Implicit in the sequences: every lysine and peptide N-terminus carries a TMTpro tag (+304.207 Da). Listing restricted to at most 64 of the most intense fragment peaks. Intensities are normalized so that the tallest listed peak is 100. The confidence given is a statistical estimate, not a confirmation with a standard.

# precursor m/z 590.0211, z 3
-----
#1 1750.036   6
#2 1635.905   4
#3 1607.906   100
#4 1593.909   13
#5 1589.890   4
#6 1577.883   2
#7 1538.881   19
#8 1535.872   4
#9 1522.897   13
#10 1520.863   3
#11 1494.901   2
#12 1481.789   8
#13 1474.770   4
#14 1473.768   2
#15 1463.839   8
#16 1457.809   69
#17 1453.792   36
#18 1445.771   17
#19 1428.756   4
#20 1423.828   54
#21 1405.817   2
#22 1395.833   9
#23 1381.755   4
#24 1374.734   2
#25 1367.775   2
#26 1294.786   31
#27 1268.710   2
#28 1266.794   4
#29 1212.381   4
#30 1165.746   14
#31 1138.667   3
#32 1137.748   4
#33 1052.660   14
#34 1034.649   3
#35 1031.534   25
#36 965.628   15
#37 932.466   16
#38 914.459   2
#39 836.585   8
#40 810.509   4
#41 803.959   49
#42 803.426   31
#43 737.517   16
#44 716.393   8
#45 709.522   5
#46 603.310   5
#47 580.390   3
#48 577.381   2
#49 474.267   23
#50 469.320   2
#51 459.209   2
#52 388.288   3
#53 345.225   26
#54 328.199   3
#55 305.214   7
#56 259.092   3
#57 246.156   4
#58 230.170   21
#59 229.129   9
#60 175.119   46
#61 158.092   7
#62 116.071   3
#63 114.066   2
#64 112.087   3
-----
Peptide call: KVESLEEVAR, 99%
Elemental formula: C65[13C]14H136N16[15N]4O24
Error: +1.5 ppm
Matched intensity: 50%
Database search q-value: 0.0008
Organism: Mus musculus
Measured neutral mass: 1767.041 Da
Order not shown by the fragments: none
Fragment annotation:
Imm-R-NH3 112.087
y1-NH3 158.092
y1 175.119
y2-NH3 229.129
y2 246.156
internal-EE 259.092
whole tag 305.214
y3-NH3 328.199
y3 345.225
internal-ESLE 459.209
y4 474.267
y5 603.310
a1 709.522
y6 716.393
b1 737.517
y7 803.426
b2 836.585
y8-H2O 914.459
y8 932.466
b3 965.628
y9 1031.534
b4-H2O 1034.649
b4 1052.660
a5 1137.748
b5 1165.746
a6 1266.794
b6 1294.786
a7 1395.833
b7-H2O 1405.817
b7 1423.828
a8 1494.901
b8 1522.897

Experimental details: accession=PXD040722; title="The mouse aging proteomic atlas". The sample was sourced from Mus musculus. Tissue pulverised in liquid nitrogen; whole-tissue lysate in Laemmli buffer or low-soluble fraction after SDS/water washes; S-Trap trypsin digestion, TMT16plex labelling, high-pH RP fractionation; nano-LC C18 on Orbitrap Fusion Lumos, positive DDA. Recorded for this sample: strain: C57BL/6J; genotype: wild type; mixed in run: ages 6, 15, 24 and 30 months. Proteolysis was carried out with trypsin. MS/MS acquired on Orbitrap Fusion Lumos.